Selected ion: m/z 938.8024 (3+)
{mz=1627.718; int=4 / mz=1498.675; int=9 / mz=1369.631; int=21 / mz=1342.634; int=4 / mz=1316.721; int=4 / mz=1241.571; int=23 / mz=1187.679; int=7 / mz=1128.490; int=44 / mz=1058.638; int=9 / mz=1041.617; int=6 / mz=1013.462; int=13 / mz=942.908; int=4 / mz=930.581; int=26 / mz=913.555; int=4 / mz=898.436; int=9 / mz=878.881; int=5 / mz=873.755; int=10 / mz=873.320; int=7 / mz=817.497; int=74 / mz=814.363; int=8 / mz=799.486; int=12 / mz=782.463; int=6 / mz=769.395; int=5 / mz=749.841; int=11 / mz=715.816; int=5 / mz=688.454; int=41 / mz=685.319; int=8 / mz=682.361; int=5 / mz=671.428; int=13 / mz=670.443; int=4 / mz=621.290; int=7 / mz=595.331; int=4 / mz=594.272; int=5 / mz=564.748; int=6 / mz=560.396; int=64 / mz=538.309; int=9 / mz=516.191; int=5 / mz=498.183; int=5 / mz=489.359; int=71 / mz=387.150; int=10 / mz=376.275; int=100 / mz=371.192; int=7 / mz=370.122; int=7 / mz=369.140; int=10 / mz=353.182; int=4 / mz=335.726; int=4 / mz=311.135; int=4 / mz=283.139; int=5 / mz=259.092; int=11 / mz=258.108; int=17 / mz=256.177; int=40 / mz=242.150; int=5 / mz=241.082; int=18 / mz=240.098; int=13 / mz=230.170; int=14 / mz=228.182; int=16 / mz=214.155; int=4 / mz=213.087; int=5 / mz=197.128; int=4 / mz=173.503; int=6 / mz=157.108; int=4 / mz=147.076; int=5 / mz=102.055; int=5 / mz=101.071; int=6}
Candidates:
1) RVPGQGSSEDDLQEEEQIEQAIK[+229.1629] - confident
PTMs: a TMT 6/10/11-plex tag on K23
Molecular formula: C114[13C]4H193N32[15N]O46
Theoretical neutral mass: 2813.3882 Da
Precursor error: -1.0 ppm
Cleavages seen: 19 of 22
Source protein: Secretogranin-2 (SCG2, P13521)
Neutral mass: 2813.385 Da
Stretches of unproven order: R1-V2, P3-Q5
Labelled peaks: {"376.275": "y1", "817.497": "y5", "489.359": "y2", "560.396": "y3", "1128.490": "b11", "688.454": "y4", "256.177": "b2", "930.581": "y6", "1241.571": "b12", "1369.631": "b13", "241.082": "int EE-H2O", "258.108": "int QE", "228.182": "a2", "230.170": "cleaved tag", "671.428": "y4-NH3", "1013.462": "b10", "240.098": "int QE-H2O", "799.486": "y5-H2O", "259.092": "int EE", "749.841": "b14²⁺", "387.150": "int QEE", "369.140": "int QEE-H2O", "538.309": "b5", "1058.638": "y7", "898.436": "b9", "1498.675": "b14", "814.363": "b15²⁺", "685.319": "b13²⁺", "621.290": "b12²⁺", "1187.679": "y8", "371.192": "int LQE", "564.748": "b11²⁺", "101.071": "imm. Q", "1041.617": "y7-NH3", "242.150": "int LQ", "682.361": "b7", "516.191": "int QEEE", "769.395": "b8", "878.881": "b16²⁺", "283.139": "int PGQ", "102.055": "imm. E", "942.908": "b17²⁺", "670.443": "y4-H2O", "595.331": "b6", "214.155": "int LQ-CO", "1627.718": "b15", "353.182": "int LQE-H2O", "913.555": "y6-NH3", "1316.721": "y9", "197.128": "int VP"}

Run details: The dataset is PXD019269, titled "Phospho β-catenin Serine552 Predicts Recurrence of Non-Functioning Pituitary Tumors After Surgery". The sample is from Homo sapiens. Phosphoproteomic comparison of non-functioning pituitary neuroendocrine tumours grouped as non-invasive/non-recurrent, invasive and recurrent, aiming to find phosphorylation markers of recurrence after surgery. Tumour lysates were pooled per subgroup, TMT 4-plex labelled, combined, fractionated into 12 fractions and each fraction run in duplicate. Sample conditions: material: pituitary tumour tissue; clinical group: non-functioning pituitary tumour; extract: TiO2 phosphopeptide enrichment; tmt channels: non-invasive/non-recurrent (126), invasive (127, 129), recurrent (130); fraction: bRPLC fraction 11. The protease here was trypsin. Instrument: LTQ Orbitrap (fragmentation by HCD).